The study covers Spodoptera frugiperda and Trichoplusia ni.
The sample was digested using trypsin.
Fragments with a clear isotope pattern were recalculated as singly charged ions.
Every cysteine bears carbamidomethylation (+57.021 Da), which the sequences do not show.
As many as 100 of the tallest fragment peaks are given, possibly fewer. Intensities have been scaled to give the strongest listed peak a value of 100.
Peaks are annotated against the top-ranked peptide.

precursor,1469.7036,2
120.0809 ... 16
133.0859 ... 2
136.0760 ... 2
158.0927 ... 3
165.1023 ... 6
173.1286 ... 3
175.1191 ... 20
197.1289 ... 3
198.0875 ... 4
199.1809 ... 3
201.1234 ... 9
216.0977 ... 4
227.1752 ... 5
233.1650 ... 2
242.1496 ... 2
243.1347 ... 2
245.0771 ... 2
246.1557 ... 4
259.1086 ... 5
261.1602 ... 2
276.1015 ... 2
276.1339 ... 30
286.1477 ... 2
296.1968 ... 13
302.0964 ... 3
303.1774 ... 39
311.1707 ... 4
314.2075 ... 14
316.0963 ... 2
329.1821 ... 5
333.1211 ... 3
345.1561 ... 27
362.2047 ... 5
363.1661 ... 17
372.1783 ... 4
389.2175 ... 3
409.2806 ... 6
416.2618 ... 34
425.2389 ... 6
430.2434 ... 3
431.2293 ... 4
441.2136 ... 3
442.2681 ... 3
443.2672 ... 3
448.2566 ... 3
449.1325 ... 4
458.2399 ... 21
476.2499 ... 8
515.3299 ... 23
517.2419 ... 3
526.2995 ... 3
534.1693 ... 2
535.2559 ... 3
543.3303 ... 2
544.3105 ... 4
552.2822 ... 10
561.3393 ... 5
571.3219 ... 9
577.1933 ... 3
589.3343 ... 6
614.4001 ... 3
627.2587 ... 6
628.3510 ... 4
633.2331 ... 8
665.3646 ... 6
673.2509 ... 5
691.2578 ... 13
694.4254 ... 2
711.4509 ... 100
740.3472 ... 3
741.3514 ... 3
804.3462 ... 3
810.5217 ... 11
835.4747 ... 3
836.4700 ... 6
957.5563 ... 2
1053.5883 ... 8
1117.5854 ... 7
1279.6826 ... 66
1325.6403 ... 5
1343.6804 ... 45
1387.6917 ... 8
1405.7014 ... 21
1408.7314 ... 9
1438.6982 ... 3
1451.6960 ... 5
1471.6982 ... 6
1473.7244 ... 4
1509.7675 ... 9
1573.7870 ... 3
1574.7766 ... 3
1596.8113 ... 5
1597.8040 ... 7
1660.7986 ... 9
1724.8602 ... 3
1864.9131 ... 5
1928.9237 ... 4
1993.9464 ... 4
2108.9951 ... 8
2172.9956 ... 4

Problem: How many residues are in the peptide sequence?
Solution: 26 amino acid residues.

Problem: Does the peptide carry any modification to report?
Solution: Yes, it is modified: oxidation on M10 and oxidation on M18.

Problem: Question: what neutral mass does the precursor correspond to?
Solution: Using (m/z − 1.00728) × 2, the mass is 2937.393 Da.

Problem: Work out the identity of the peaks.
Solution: 120.0809 -> immonium F, 158.0927 -> y1-17, 173.1286 -> int(SI-28), 175.1191 -> y1, 197.1289 -> int(VP), 198.0875 -> int(QS-18), 199.1809 -> int(IL-28), 201.1234 -> int(SI), 216.0977 -> int(QS), 227.1752 -> int(IL), 242.1496 -> int(LGA), 245.0771 -> int(DE), 246.1557 -> y2, 259.1086 -> b2-17, 276.1015 -> int(M(ox)Q), 276.1339 -> b2, 286.1477 -> y3-17, 296.1968 -> int(VPV), 302.0964 -> int(DEG), 303.1774 -> y3, 311.1707 -> int(QSI-18), 314.2075 -> int(SIL), 329.1821 -> int(QSI), 333.1211 -> int(GM(ox)Q), 345.1561 -> b3-18, 363.1661 -> b3, 409.2806 -> int(PVVL), 416.2618 -> y4, 442.2681 -> int(QSIL), 448.2566 -> a4, 449.1325 -> int(DEGM(ox)), 458.2399 -> b4-18, 476.2499 -> b4, 515.3299 -> y5, 534.1693 -> int(PECM(ox)), 561.3393 -> a5, 571.3219 -> b5-18, 589.3343 -> b5, 614.4001 -> y6, 633.2331 -> int(PECM(ox)V), 694.4254 -> y7-17, 711.4509 -> y7, 810.5217 -> y8, 957.5563 -> y9, 1053.5883 -> y10-64, 1117.5854 -> y10, 1279.6826 -> y12-64, 1343.6804 -> y12, 1408.7314 -> y13-64, 1509.7675 -> y14-64, 1596.8113 -> y15-64, 1597.8040 -> y15-64+i, 1660.7986 -> y15, 1724.8602 -> y16-64, 1928.9237 -> y18-64, 2172.9956 -> y20-64

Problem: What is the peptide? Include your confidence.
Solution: FQSILIDEGM(ox)QSTEPECM(ox)VPVVLGAR - 0.99

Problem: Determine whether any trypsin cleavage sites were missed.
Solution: The peptide contains none.

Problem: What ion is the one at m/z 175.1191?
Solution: The peak at m/z 175.1191 is y1: the last residue (R), charge 1+.

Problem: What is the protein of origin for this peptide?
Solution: DNA helicase (LOC118273940, A0A2H1W000, Spodoptera frugiperda), residues 610 to 635 (other genes whose proteins hold it: 1).